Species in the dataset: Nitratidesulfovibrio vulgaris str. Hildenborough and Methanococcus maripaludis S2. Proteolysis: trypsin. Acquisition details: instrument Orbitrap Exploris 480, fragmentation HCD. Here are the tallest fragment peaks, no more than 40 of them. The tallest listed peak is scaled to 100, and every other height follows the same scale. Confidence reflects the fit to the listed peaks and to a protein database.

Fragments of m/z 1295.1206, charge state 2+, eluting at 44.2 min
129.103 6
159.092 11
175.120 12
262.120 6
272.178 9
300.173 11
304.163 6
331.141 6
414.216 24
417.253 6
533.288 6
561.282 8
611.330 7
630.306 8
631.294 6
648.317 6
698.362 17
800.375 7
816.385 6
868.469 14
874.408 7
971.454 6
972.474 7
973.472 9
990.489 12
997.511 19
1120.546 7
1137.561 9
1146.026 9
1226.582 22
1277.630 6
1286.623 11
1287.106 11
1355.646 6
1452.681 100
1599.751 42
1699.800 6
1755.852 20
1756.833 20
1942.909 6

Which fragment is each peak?
- 159.092: W immonium
- 175.120: y1
- 262.120: internal-NF
- 272.178: a2
- 300.173: b2
- 304.163: y2
- 331.141: internal-SWG
- 414.216: b3
- 417.253: y3
- 533.288: a4
- 561.282: b4
- 611.330: y5
- 630.306: b5-H2O
- 631.294: b5-NH3
- 648.317: b5
- 698.362: y6
- 800.375: y15++
- 816.385: b6-H2O
- 868.469: y8
- 972.474: b8-H2O
- 990.489: b8
- 997.511: y9
- 1137.561: b9
- 1226.582: y12
- 1452.681: y14
- 1599.751: y15
- 1755.852: y17

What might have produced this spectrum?
* WLNFSWGVFPEGGDEGISGHLER (confidence 0.99)